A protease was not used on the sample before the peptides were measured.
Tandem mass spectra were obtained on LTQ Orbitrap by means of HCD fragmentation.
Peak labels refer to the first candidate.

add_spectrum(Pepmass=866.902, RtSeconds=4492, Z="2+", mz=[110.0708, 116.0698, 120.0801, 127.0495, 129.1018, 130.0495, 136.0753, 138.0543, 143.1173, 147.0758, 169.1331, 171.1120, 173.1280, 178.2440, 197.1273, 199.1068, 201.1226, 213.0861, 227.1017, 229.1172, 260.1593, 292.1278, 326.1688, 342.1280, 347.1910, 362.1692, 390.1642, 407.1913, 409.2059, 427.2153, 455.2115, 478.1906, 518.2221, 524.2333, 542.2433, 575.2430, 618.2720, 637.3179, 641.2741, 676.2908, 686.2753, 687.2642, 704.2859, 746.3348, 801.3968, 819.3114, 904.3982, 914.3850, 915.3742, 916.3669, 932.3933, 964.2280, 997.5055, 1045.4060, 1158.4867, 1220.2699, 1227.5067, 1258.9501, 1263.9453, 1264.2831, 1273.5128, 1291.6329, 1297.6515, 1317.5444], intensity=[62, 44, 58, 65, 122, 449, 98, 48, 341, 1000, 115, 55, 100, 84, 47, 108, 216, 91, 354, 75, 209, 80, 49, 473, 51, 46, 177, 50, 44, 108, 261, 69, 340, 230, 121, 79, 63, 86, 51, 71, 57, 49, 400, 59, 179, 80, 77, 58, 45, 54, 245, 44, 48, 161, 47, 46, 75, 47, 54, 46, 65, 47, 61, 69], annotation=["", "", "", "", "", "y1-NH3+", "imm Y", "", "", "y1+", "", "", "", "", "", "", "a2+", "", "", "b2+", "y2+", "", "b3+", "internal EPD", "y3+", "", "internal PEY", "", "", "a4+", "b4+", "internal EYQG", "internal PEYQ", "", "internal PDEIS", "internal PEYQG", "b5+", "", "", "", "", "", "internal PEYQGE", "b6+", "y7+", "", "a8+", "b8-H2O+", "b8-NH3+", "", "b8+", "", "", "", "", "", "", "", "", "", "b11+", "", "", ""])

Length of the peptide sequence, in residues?
The peptide has 15 residues.

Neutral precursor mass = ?
Subtract 1.00728 from the m/z and multiply the result by 2: 1731.789 Da.

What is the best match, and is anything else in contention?
DLPEYQGEPDEISIQ
Certainty: 0.99
Other contenders: -

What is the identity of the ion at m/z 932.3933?
m/z 932.3933 is assigned as b8+, that is, the first 8 residues (DLPEYQGE), charge 1+.

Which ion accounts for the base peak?
Ion: y1+. m/z: 147.0758. Corresponds to the last residue (Q), charge 1+.